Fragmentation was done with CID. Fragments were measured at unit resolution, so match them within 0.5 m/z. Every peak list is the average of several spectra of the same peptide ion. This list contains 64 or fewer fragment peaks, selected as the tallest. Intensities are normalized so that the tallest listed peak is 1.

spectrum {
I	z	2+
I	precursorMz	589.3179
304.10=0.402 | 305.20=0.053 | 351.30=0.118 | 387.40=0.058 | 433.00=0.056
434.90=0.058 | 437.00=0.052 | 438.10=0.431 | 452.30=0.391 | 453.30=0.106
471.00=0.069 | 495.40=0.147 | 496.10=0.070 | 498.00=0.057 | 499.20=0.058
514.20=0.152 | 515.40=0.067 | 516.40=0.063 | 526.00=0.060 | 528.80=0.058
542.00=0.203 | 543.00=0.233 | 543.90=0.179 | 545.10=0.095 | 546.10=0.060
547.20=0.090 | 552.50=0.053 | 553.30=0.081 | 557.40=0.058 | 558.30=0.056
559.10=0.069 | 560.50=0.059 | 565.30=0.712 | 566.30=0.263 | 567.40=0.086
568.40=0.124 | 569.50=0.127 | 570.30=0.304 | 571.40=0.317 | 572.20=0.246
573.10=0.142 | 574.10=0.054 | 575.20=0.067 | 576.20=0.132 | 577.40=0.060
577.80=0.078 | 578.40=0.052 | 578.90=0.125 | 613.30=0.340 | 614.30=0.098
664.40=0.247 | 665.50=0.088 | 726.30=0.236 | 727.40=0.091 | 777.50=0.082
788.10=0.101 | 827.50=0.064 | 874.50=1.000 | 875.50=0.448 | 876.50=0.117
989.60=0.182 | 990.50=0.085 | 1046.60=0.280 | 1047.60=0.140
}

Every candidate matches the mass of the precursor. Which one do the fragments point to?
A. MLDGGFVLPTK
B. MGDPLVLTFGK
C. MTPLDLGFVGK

Select B (MGDPLVLTFGK). How many b and y ions does each candidate match? 2 for A, 15 for B and 3 for C.

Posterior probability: 99%
Matched peaks: 304.10 -> b_3; 351.30 -> y_3; 438.10 -> y_8^2; 452.30 -> y_4; 453.30 -> y_4 M+1; 495.40 -> y_9^2; 514.20 -> b_5; 565.30 -> y_5; 566.30 -> y_5 M+1; 613.30 -> b_6; 614.30 -> b_6 M+1; 664.40 -> y_6; 665.50 -> y_6 M+1; 726.30 -> b_7; 727.40 -> b_7 M+1; 777.50 -> y_7; 827.50 -> b_8; 874.50 -> y_8; 875.50 -> y_8 M+1; 989.60 -> y_9; 990.50 -> y_9 M+1; 1046.60 -> y_10; 1047.60 -> y_10 M+1